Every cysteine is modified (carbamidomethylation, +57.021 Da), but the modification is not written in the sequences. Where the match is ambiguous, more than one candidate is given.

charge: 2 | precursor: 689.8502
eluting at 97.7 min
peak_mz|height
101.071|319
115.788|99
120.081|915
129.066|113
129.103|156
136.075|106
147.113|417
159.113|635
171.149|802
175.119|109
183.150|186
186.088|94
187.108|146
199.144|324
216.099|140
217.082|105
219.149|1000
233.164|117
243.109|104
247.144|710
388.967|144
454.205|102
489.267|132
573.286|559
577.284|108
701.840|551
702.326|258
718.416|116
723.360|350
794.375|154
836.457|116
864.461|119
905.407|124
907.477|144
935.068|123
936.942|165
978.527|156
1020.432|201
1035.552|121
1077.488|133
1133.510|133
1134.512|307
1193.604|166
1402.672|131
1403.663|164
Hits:
1. AGNTGAALSFVNEK 99%
PTMs: none
Calculated mass: 1377.6888 Da
Mass error: -2.2 ppm
Cleavages seen: 9 of 13
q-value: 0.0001
Neutral mass: 1377.686 Da
Stretches of unproven order: A1-G2, S9-F10, V11-E13
Labelled peaks: y1 (147.113), y4 (489.267), y6 (723.360), y7 (836.457), y8 (907.477), y9 (978.527), y10 (1035.552), b2 (129.066), b3 (243.109), y1-H2O (129.103), b6-H2O (454.205), a2 (101.071), Imm-F (120.081)
Apparently also in the isolation window: FVIDCTAPVDDK (2+, m/z 690.33): b2 (247.144), y5 (573.286), y8 (905.407), y9 (1020.432), y10 (1133.510)

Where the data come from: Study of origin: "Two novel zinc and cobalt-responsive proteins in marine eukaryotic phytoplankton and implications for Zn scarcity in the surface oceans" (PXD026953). Sample conditions: organism: Thalassiosira pseudonana; strain: CCMP1335; material: whole cells; treatment: zinc added (no cobalt); time: log phase; medium: EDTA-buffered trace metal seawater medium. The sample was digested using trypsin. The spectra were recorded on Q Exactive.